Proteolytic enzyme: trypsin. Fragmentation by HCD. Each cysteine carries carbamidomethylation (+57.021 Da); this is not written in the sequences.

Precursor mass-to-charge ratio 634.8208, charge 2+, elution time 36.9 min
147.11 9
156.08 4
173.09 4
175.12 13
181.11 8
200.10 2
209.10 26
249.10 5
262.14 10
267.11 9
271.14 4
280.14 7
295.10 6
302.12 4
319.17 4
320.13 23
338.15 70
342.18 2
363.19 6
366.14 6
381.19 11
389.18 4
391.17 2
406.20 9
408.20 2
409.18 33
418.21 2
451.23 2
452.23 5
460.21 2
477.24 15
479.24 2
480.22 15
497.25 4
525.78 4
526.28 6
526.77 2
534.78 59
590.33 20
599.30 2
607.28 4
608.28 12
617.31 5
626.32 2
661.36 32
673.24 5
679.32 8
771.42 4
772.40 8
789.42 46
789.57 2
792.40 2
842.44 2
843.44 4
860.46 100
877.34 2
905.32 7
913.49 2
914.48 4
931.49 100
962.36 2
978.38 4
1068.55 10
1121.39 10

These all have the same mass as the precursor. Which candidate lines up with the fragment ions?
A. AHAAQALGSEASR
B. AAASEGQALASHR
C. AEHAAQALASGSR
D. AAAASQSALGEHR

AEHAAQALASGSR, listed as C. How many b and y ions does each candidate match? 5 for A, 2 for B, 18 for C and 2 for D.

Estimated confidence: firm
Identified fragments: 175.12: y1+ | 319.17: y3+ | 406.20: y4+ | 477.24: y5+ | 590.33: y6+ | 661.36: y7+ | 789.42: y8+ | 860.46: y9+ | 931.49: y10+ | 1068.55: y11+ | 534.78: y11++ | 599.30: y12++ | 338.15: b3+ | 409.18: b4+ | 480.22: b5+ | 608.28: b6+ | 679.32: b7+ | 792.40: b8+ | 389.18: y4-NH3+ | 460.21: y5-NH3+ | 771.42: y8-H2O+ | 772.40: y8-NH3+ | 842.44: y9-H2O+ | 843.44: y9-NH3+ | 913.49: y10-H2O+ | 914.48: y10-NH3+ | 525.78: y11-H2O++ | 320.13: b3-H2O+ | 391.17: b4-H2O+ | 173.09: a2+ | 381.19: a4+ | 452.23: a5+ | 181.11: int. HA-CO | 200.10: int. AQ | 209.10: int. HA | 249.10: int. EH-H2O | 267.11: int. EH | 271.14: int. AAQ | 280.14: int. HAA | 342.18: int. AAQA | 408.20: int. HAAQ